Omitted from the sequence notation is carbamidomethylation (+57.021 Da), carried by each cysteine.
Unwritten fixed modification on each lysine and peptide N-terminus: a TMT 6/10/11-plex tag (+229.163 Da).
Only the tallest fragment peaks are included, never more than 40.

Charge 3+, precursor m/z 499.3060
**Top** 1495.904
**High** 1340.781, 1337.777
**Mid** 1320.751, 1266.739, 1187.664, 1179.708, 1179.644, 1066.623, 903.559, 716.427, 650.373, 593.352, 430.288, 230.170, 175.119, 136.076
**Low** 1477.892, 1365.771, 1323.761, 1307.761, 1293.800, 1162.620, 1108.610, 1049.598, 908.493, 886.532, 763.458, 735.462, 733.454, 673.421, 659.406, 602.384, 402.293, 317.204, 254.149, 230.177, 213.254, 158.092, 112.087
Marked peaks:
112.087: imm. R-NH3
136.076: imm. Y
158.092: y1-NH3
175.119: y1
230.170: tag ion
317.204: b1
402.293: a2
430.288: b2
593.352: b3
602.384: y3-NH3
650.373: b4
659.406: y4-NH3
716.427: y5-NH3
733.454: y5
735.462: a5
763.458: b5
886.532: y7-NH3
903.559: y7
1049.598: y8-NH3
1066.623: y8
1179.708: y9
1495.904: precursor
Proposed sequence: SLYGLGGSKR 99%
Mods: only the fixed ones
Molecular formula: C61[13C]8H116N16[15N]2O18
Intensity explained: 60%
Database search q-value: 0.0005

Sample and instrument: The material is from Homo sapiens. Recorded for this sample: material: esophageal biopsy; multiplexed: Barrett's esophagus, paired adjacent normal and non-Barrett's control biopsies. Digestion of the proteins employed trypsin. The mass spectrometer used for acquisition was Q Exactive HF-X. Note that fragments of known charge are reported as if singly charged.